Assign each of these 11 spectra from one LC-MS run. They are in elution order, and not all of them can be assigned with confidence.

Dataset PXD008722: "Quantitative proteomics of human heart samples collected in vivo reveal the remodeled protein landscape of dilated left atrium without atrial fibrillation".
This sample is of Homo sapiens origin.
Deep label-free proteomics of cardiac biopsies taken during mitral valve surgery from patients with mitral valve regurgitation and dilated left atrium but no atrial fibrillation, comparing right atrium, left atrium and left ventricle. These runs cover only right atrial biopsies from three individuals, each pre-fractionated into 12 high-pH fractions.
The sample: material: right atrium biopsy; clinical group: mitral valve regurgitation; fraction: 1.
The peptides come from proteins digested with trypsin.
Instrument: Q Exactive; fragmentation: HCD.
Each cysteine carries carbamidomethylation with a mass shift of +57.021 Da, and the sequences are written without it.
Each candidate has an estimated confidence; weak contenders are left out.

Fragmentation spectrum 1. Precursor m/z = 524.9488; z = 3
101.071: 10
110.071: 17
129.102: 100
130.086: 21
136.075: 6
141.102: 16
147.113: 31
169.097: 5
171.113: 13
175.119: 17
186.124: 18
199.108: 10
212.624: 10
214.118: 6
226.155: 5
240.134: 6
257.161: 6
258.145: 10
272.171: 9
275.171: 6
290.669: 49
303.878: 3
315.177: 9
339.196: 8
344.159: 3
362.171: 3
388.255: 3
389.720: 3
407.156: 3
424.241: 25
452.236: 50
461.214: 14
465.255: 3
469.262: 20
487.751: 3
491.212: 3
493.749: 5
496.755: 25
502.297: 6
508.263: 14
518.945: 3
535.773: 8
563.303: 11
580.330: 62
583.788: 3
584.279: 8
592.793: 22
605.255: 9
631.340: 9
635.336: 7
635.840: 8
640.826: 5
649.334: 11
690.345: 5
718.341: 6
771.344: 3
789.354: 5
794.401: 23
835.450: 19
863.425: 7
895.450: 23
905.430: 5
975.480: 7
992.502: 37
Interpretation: RASHKPTYENLQK picked at isotope +1, firm, 99%
Stretches of unproven order: R1-S3
Ion assignments:
mz,ion
147.113,y1
275.171,y2
388.255,y3
502.297,y4
631.340,y5
794.401,y6
895.450,y7
992.502,y8
496.755,y8(2+)
315.177,b3
452.236,b4
580.330,b5
290.669,b5(2+)
339.196,b6(2+)
389.720,b7(2+)
535.773,b9(2+)
592.793,b10(2+)
649.334,b11(2+)
129.102,y1-H2O
130.086,y1-NH3
257.161,y2-H2O
258.145,y2-NH3
975.480,y8-NH3
487.751,y8-H2O(2+)
563.303,b5-NH3
583.788,b10-H2O(2+)
584.279,b10-NH3(2+)
640.826,b11-NH3(2+)
424.241,a4
171.113,internal PT-CO
199.108,internal PT
226.155,internal KP
344.159,internal PTY-H2O
362.171,internal PTY
407.156,internal YEN
491.212,internal PTYE
605.255,internal PTYEN
718.341,internal PTYENL
101.071,imm(Q)
110.071,imm(H)
136.075,imm(Y)

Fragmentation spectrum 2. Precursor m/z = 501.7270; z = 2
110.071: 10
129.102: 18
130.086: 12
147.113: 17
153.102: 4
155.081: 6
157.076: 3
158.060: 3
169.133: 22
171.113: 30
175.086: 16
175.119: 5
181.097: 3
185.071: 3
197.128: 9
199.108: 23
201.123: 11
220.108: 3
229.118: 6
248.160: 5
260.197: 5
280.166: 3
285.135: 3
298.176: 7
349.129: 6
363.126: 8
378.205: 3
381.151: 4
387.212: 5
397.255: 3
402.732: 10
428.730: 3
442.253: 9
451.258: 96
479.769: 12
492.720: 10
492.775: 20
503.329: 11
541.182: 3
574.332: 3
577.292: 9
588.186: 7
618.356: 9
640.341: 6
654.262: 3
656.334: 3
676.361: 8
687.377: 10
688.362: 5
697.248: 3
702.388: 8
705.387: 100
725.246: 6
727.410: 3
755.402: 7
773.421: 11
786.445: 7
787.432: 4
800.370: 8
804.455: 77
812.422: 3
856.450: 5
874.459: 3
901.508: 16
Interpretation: W(+15.99)CNEHLK, tentative, 40% / something unlisted, tentative, 60%
Ion assignments:
mz,ion
147.113,y1
260.197,y2
397.255,y3
640.341,y5
800.370,y6
129.102,y1-H2O
130.086,y1-NH3
588.186,b4-H2O
725.246,b5-H2O
363.126,b5-H2O(2+)
175.086,a1
492.720,precursor-H2O(2+)
110.071,imm(H)

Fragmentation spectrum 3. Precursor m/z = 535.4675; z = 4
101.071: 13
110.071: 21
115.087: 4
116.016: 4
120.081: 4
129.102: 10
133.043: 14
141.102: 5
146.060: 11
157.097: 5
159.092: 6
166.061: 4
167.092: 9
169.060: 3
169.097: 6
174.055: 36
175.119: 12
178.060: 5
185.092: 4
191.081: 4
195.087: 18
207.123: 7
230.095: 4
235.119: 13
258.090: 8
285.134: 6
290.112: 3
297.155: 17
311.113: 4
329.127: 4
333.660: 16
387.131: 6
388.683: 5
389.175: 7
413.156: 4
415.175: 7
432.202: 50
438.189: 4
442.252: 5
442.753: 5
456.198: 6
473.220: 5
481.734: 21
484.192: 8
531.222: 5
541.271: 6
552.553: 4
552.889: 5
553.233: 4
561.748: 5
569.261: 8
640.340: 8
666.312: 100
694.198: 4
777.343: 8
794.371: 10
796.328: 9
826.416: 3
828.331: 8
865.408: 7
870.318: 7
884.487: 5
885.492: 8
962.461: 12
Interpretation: AW(+31.99)GHPCEM(+15.99)CPAQPHPCR, good, 85% / something unlisted, speculative, 15%
Stretches of unproven order: A1-W2, G3-H4, P5-E7, P15-C16
Ion assignments:
mz,ion
175.119,y1
432.202,y3
569.261,y4
285.134,y4(2+)
666.312,y5
333.660,y5(2+)
794.371,y6
865.408,y7
962.461,y8
481.734,y8(2+)
561.748,y9(2+)
828.331,y13(2+)
552.553,y13(3+)
290.112,b2
484.192,b4
870.318,b7
415.175,y3-NH3
777.343,y6-NH3
389.175,y6-NH3(2+)
473.220,y8-NH3(2+)
553.233,y9-NH3(2+)
796.328,y13-CH4SO(2+)
329.127,b3-H2O
456.198,a4
141.102,internal PA-CO
167.092,internal GH-CO
169.097,internal PA
195.087,internal GH
207.123,internal HP-CO
230.095,internal PC-CO
235.119,internal HP
258.090,internal PC
297.155,internal PAQ
387.131,internal PCE
413.156,internal W(+31.99)GH
694.198,internal PCEM(+15.99)C
101.071,imm(Q)
110.071,imm(H)
133.043,imm(C(cam))
159.092,imm(W)
552.889,y13(3+) M+1

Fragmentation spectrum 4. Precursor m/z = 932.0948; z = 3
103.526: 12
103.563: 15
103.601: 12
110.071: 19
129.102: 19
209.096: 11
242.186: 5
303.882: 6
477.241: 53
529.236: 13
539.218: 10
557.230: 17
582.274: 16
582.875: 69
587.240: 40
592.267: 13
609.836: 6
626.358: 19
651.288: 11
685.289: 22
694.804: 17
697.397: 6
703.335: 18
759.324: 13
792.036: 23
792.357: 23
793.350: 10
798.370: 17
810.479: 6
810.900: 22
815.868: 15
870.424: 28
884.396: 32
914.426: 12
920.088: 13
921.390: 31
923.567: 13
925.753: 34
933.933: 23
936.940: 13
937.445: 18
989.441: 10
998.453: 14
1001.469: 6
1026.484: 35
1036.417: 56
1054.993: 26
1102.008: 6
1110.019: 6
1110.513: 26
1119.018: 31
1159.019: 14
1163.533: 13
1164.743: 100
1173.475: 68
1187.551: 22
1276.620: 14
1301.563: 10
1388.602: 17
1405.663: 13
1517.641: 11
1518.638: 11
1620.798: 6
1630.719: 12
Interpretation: SGSSTHQLEVHIESKHDEAEDASSGR picked at isotope +1, firm, 99%
Stretches of unproven order: S1-T5, A19-E20, A22-R26
Ion assignments:
mz,ion
477.241,y5
592.267,y6
921.390,y9
1036.417,y10
1173.475,y11
587.240,y11(2+)
1301.563,y12
651.288,y12(2+)
1388.602,y13
694.804,y13(2+)
1517.641,y14
759.324,y14(2+)
1630.719,y15
815.868,y15(2+)
884.396,y16(2+)
933.933,y17(2+)
998.453,y18(2+)
1054.993,y19(2+)
1119.018,y20(2+)
1187.551,y21(2+)
557.230,b6
685.289,b7
798.370,b8
1026.484,b10
1163.533,b11
582.274,b11(2+)
1276.620,b12
1405.663,b13
703.335,b13(2+)
1620.798,b15
810.900,b15(2+)
936.940,b17(2+)
1001.469,b18(2+)
1159.019,b21(2+)
989.441,y18-H2O(2+)
1110.019,y20-H2O(2+)
1110.513,y20-NH3(2+)
539.218,b6-H2O
870.424,b16-H2O(2+)
529.236,a6
925.753,precursor-H2O(3+)
110.071,imm(H)
937.445,b17(2+) M+1
1518.638,y14 M+1

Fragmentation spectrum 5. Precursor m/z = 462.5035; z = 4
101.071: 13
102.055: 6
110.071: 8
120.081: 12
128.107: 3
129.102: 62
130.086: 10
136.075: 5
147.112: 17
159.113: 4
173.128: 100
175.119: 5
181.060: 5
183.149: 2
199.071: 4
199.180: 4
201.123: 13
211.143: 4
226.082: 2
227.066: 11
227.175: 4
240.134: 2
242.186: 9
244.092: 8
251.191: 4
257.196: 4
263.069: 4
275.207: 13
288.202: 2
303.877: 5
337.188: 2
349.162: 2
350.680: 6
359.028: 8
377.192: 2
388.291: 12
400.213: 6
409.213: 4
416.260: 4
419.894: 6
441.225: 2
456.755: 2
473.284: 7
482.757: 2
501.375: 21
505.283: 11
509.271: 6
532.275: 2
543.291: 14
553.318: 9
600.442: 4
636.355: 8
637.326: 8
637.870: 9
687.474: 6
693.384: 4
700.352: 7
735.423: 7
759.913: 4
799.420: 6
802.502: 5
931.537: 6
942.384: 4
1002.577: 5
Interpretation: SLQDQGSKAEDSVLLKK picked at isotope +1, firm, 99%
Stretches of unproven order: S1-L2, Q3-Q5, G6-K8
Ion assignments:
mz,ion
147.112,y1
275.207,y2
388.291,y3
501.375,y4
251.191,y4(2+)
600.442,y5
687.474,y6
802.502,y7
931.537,y8
1002.577,y9
637.870,y12(2+)
201.123,b2
129.102,y1-H2O
130.086,y1-NH3
257.196,y2-H2O
693.384,y13-NH3(2+)
173.128,a2
199.180,internal LL-CO
227.175,internal LL
242.186,internal LK
244.092,internal QD
101.071,imm(Q)
102.055,imm(E)

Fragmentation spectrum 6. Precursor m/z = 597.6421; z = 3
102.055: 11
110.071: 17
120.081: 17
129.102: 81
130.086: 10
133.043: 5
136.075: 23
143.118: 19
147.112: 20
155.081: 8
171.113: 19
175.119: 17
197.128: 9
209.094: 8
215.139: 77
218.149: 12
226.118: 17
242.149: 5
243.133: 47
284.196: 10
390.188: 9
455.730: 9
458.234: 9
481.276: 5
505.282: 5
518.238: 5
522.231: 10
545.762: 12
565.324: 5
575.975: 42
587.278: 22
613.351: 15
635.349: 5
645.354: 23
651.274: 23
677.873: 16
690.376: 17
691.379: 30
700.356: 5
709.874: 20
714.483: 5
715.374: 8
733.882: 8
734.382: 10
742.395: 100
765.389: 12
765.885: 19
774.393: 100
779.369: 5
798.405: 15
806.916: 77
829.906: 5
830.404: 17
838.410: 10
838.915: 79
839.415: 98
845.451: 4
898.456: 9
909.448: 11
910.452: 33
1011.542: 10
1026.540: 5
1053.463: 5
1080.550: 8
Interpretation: LEEELRQLKEEM(+15.99)AR picked at isotope +1, firm, 99%
Stretches of unproven order: L5-Q7, E11-A13
Ion assignments:
mz,ion
175.119,y1
522.231,y4
651.274,y5
779.369,y6
390.188,y6(2+)
645.354,y10(2+)
709.874,y11(2+)
774.393,y12(2+)
838.915,y13(2+)
243.133,b2
898.456,b7
1011.542,b8
458.234,y4-CH4SO
587.278,y5-CH4SO
715.374,y6-CH4SO
613.351,y10-CH4SO(2+)
677.873,y11-CH4SO(2+)
742.395,y12-CH4SO(2+)
765.389,y12-H2O(2+)
765.885,y12-NH3(2+)
806.916,y13-CH4SO(2+)
829.906,y13-H2O(2+)
830.404,y13-NH3(2+)
215.139,a2
575.975,precursor-CH4SO(3+)
102.055,imm(E)
839.415,y13(2+) M+1

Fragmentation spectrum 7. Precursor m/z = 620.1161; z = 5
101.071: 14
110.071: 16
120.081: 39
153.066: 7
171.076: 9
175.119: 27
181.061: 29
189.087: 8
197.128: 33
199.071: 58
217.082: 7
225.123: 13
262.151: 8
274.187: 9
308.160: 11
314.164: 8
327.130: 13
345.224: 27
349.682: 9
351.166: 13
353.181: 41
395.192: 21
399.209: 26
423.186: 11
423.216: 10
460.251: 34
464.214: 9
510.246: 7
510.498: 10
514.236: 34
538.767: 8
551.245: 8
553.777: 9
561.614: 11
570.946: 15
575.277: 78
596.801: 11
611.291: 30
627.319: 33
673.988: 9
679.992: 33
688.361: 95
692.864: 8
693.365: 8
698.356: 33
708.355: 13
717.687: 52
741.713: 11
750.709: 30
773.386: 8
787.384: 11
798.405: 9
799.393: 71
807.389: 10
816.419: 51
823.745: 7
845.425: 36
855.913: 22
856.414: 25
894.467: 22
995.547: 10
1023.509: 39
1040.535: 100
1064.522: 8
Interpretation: DRSPGRHGKPECPVHPTELVFALDHSR picked at isotope +2, good, 90%
Stretches of unproven order: D1-V14, P16-E18
Ion assignments:
mz,ion
175.119,y1
262.151,y2
399.209,y3
514.236,y4
627.319,y5
314.164,y5(2+)
698.356,y6
349.682,y6(2+)
845.425,y7
423.216,y7(2+)
692.864,y12(2+)
787.384,b14(2+)
855.913,b15(2+)
570.946,b15(3+)
679.992,b18(3+)
717.687,b19(3+)
750.709,b20(3+)
395.192,b7-NH3(2+)
110.071,imm(H)
120.081,imm(F)
693.365,y12(2+) M+1
856.414,b15(2+) M+1

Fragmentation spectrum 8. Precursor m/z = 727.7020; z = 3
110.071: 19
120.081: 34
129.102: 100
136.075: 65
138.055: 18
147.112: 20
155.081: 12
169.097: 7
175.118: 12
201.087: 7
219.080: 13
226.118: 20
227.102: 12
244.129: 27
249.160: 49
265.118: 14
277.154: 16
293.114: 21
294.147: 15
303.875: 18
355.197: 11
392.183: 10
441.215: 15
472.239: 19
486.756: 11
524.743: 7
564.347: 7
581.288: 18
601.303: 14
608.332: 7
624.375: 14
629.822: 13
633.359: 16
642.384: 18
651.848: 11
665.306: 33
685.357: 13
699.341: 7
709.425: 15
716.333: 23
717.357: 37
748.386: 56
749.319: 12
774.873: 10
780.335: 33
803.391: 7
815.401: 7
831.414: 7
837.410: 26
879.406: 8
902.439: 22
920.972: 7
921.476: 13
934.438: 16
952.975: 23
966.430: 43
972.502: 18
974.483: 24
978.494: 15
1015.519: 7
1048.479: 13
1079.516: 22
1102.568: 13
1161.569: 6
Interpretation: LYDKIDPEKLSVN(+0.98)SHFM(+15.99)K, firm, 99%
Stretches of unproven order: L1-Y2, P7-E8, S14-H15
Ion assignments:
mz,ion
147.112,y1
294.147,y2
441.215,y3
665.306,y5
780.335,y6
879.406,y7
966.430,y8
1079.516,y9
717.357,y12(2+)
774.873,y13(2+)
831.414,y14(2+)
952.975,y16(2+)
277.154,b2
392.183,b3
633.359,b5
748.386,b6
974.483,b8
1102.568,b9
608.332,b10(2+)
651.848,b11(2+)
129.102,y1-H2O
716.333,y6-CH4SO
815.401,y7-CH4SO
902.439,y8-CH4SO
1015.519,y9-CH4SO
685.357,y12-CH4SO(2+)
920.972,y16-CH4SO(2+)
249.160,a2
227.102,internal PE
244.129,internal DK
355.197,internal PEK
472.239,internal DKID
110.071,imm(H)
120.081,imm(F)
136.075,imm(Y)
921.476,y16-CH4SO(2+) M+1

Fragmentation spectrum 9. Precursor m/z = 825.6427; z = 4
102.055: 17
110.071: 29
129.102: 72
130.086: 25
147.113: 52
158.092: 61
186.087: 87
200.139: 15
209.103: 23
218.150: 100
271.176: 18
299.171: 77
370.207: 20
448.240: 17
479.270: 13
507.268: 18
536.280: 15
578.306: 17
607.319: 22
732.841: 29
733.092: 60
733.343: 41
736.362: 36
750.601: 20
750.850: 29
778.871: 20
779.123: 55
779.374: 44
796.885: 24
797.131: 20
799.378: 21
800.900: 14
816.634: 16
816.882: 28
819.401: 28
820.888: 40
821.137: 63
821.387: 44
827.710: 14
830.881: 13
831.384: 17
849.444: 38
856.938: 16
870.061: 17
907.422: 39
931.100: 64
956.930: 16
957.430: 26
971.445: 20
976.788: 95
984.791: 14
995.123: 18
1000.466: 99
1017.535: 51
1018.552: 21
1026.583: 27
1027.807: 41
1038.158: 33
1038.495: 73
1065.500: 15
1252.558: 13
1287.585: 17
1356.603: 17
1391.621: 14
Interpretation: NALAHALQSARHDCDLLREQYEEETEAK picked at isotope +2, fair, 80% / NALAHALQ(+0.98)SARHDCDLLREQYEEETEAK picked at isotope +1, speculative, 10%
A deamidated peptide is hard to tell from a heavier isotope of the unmodified one.
Ion assignments for the leading candidate:
mz,ion
147.113,y1
218.150,y2
448.240,y4
819.401,y13(2+)
956.930,y15(2+)
907.422,y22(3+)
931.100,y23(3+)
976.788,y24(3+)
1000.466,y25(3+)
750.601,y25(4+)
1038.158,y26(3+)
778.871,y26(4+)
186.087,b2
299.171,b3
370.207,b4
507.268,b5
578.306,b6
830.881,b15(2+)
129.102,y1-H2O
130.086,y1-NH3
200.139,y2-H2O
158.092,a2
271.176,a3
479.270,a5
820.888,precursor-NH3(4+)
209.103,internal AH
102.055,imm(E)
110.071,imm(H)
750.850,y25(4+) M+1
779.123,y26(4+) M+1
779.374,y26(4+) M+2
821.137,precursor-NH3(4+) M+1
821.387,precursor-NH3(4+) M+2
831.384,b15(2+) M+1
957.430,y15(2+) M+1
1038.495,y26(3+) M+1

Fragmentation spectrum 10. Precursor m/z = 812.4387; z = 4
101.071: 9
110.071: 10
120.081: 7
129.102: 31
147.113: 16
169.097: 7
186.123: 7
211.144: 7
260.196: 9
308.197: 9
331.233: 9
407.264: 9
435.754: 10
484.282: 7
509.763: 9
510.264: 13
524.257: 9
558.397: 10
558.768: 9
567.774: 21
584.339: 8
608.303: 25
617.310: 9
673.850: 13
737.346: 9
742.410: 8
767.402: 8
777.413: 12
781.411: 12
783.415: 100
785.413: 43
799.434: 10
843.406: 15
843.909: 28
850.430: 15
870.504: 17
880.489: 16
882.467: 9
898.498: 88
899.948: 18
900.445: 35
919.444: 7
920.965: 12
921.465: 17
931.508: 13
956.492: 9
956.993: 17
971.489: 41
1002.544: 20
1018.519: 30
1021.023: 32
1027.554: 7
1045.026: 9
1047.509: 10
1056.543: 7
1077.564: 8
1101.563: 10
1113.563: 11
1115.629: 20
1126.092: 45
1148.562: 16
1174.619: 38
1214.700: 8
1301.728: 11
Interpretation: VGKGELGSGLPPLVTSADEHSVLAEEDKVAIK picked at isotope +1, firm, 99%
Stretches of unproven order: V1-L6, G7-G9, S16-H20, E25-D27, K28-V29
Ion assignments:
mz,ion
147.113,y1
260.196,y2
331.233,y3
558.397,y5
931.508,y8
1002.544,y9
1115.629,y10
1214.700,y11
1301.728,y12
920.965,y17(2+)
971.489,y18(2+)
1021.023,y19(2+)
1077.564,y20(2+)
1126.092,y21(2+)
1174.619,y22(2+)
783.415,y22(3+)
584.339,b6
785.413,b9
898.498,b10
767.402,b9-H2O
880.489,b10-H2O
129.102,a2
870.504,a10
186.123,internal GK
211.144,internal LP
308.197,internal LPP
407.264,internal PPLV
110.071,imm(H)
921.465,y17(2+) M+1

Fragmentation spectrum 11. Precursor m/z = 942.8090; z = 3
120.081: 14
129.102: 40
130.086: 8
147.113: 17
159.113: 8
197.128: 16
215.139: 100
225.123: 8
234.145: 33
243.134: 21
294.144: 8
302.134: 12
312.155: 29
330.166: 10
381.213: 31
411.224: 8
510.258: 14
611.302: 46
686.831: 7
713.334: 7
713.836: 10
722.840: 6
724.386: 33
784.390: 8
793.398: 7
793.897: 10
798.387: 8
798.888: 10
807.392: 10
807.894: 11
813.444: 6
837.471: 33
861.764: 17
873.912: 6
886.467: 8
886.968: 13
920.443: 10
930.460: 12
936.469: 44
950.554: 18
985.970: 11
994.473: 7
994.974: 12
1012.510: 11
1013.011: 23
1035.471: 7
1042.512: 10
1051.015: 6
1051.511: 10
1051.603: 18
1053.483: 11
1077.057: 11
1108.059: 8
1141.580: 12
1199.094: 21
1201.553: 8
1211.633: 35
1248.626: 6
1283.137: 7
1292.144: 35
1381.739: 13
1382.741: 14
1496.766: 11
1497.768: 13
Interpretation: EISVDEKHDFKDGICTLLITEFSK picked at isotope +2, firm, 99%
Stretches of unproven order: E1-I2, V4-K7, H8-D9, F10-K11, G13-I14
Ion assignments:
mz,ion
147.113,y1
234.145,y2
381.213,y3
510.258,y4
611.302,y5
724.386,y6
837.471,y7
950.554,y8
1051.603,y9
1211.633,y10
1381.739,y12
1496.766,y13
886.467,y15(2+)
1012.510,y17(2+)
243.134,b2
330.166,b3
1053.483,b9
807.392,b14(2+)
994.473,b17(2+)
1051.015,b18(2+)
129.102,y1-H2O
130.086,y1-NH3
1283.137,y22-NH3(2+)
225.123,b2-H2O
312.155,b3-H2O
411.224,b4-H2O
920.443,b8-H2O
1035.471,b9-H2O
713.334,b12-H2O(2+)
798.387,b14-H2O(2+)
985.970,b17-NH3(2+)
1042.512,b18-NH3(2+)
215.139,a2
936.469,precursor-NH3(3+)
302.134,internal SVD
120.081,imm(F)
713.836,b12-H2O(2+) M+1
798.888,b14-H2O(2+) M+1
807.894,b14(2+) M+1
886.968,y15(2+) M+1
994.974,b17(2+) M+1
1013.011,y17(2+) M+1
1051.511,b18(2+) M+1
1382.741,y12 M+1
1497.768,y13 M+1